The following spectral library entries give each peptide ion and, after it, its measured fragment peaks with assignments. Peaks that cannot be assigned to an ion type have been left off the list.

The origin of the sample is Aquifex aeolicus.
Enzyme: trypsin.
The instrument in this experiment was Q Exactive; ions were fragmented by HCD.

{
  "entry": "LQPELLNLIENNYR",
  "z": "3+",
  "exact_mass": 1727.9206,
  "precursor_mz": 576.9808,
  "peakList": [[158.092,8,"y1-NH3+"],[175.119,24,"y1+"],[225.123,12,"b2-NH3+"],[242.149,28,"b2+"],[340.186,41,"int PEL"],[341.221,9,"int LLN"],[566.269,29,"y4+"],[567.310,16,"int PELLN"],[581.334,15,"b5+"],[680.397,15,"int PELLNL"],[694.419,11,"b6+"],[695.308,100,"y5+"],[808.388,46,"y6+"],[921.479,18,"y7+"],[1035.522,16,"y8+"],[1148.620,7,"y9+"]]
}
P(correct): 99%

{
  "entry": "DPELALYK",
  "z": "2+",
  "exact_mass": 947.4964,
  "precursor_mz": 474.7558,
  "peakList": [[157.133,4,"int LA-CO"],[185.092,100,"a2+"],[185.127,12,"int LA"],[195.076,23,"b2-H2O+"],[199.108,17,"int PE-CO"],[213.087,50,"b2+"],[215.139,6,"int EL-CO"],[227.102,27,"int PE"],[243.133,8,"int EL"],[292.165,9,"y2-H2O+"],[296.159,7,"int ELA-H2O"],[298.212,14,"int LAL"],[310.176,93,"y2+"],[314.134,4,"a3+"],[314.170,20,"int ELA"],[324.119,11,"b3-H2O+"],[340.186,12,"int PEL"],[342.129,50,"b3+"],[348.192,4,"int ALY"],[408.237,12,"y7-H2O++"],[411.224,11,"int PELA"],[417.242,95,"y7++"],[423.260,41,"y3+"],[455.212,9,"b4+"],[494.297,69,"y4+"],[524.309,9,"int PELAL"],[526.248,18,"b5+"],[607.381,79,"y5+"],[639.338,7,"b6+"],[718.413,34,"y6-H2O+"],[736.423,90,"y6+"],[833.474,8,"y7+"]]
}
P(correct): 99%

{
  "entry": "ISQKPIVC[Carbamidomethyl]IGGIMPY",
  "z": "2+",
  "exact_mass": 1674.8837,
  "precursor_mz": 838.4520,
  "peakList": [[183.149,2,"int PI-CO"],[201.122,2,"b2+"],[211.144,2,"int PI"],[228.134,3,"int IGG"],[229.100,2,"int MP"],[246.127,2,"int C[Carbamidomethyl]I-CO"],[274.121,2,"int C[Carbamidomethyl]I"],[279.134,100,"y2+"],[310.212,2,"int PIV"],[311.171,2,"b3-H2O+"],[410.174,14,"y3+"],[457.279,2,"b4+"],[463.764,2,"b8++"],[470.241,3,"int PIVC[Carbamidomethyl]"],[577.322,3,"b11++"],[583.328,3,"int PIVC[Carbamidomethyl]I"],[667.417,3,"b6+"],[766.483,6,"b7+"],[926.516,5,"b8+"],[1039.599,5,"b9+"],[1096.609,2,"b10+"],[1153.640,13,"b11+"],[1219.634,6,"y11+"],[1238.724,2,"a12+"],[1266.724,9,"b12+"],[1397.766,11,"b13+"]]
}
P(correct): 99%

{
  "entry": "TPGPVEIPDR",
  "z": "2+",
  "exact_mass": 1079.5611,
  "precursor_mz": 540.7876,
  "peakList": [[155.081,31,"int PG"],[169.134,16,"int PV-CO"],[171.113,34,"a2+"],[175.119,46,"y1+"],[181.096,8,"b2-H2O+"],[197.128,15,"int PV"],[199.107,23,"b2+"],[238.118,8,"b3-H2O+"],[254.150,7,"int GPV"],[256.129,13,"b3+"],[326.172,7,"int PVE"],[370.173,9,"y3-NH3+"],[383.195,9,"int GPVE"],[387.198,29,"y3+"],[413.225,44,"y7++"],[441.740,12,"y8++"],[490.265,70,"y9++"],[500.285,32,"y4+"],[531.780,15,"precursor-H2O++"],[629.324,55,"y5+"],[728.391,28,"y6+"],[825.446,39,"y7+"],[882.466,100,"y8+"]]
}
P(correct): 99%